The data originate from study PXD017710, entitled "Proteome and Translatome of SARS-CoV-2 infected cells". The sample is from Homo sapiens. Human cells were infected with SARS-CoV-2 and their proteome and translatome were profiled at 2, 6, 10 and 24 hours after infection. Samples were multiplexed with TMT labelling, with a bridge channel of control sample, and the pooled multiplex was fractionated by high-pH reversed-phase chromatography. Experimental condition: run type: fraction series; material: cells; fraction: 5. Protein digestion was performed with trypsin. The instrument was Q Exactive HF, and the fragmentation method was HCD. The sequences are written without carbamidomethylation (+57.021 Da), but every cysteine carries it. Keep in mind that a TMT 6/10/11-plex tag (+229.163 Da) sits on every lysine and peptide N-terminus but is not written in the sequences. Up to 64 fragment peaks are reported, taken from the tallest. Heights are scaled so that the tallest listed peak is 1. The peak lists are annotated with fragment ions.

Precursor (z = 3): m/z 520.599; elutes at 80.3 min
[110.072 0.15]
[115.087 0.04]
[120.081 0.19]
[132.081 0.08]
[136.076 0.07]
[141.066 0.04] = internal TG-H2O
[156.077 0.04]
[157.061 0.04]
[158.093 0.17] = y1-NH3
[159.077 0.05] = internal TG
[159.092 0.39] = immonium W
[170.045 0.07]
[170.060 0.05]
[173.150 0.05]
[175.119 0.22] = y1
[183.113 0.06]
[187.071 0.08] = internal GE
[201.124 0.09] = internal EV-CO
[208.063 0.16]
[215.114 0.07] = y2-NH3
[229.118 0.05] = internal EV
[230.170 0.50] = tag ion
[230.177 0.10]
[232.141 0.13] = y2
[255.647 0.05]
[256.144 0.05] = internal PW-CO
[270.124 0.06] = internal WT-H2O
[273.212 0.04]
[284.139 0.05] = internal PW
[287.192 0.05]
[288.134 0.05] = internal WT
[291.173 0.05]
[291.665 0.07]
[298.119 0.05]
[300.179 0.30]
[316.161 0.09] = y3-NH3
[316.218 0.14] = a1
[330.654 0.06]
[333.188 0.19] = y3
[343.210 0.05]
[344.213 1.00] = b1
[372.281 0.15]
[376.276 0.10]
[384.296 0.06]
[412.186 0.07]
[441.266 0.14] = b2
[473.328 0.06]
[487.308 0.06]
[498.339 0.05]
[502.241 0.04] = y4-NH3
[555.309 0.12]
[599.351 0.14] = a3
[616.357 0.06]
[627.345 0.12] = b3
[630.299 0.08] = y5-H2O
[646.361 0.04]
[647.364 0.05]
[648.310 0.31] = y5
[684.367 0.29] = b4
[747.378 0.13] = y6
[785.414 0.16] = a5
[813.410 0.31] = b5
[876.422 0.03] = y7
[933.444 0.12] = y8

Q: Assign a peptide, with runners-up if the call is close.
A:
1) NPWGEVEWTGR, 99%

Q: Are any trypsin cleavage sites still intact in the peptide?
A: No missed sites.

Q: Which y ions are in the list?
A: y1, y2, y3, y5, y6, y7 and y8.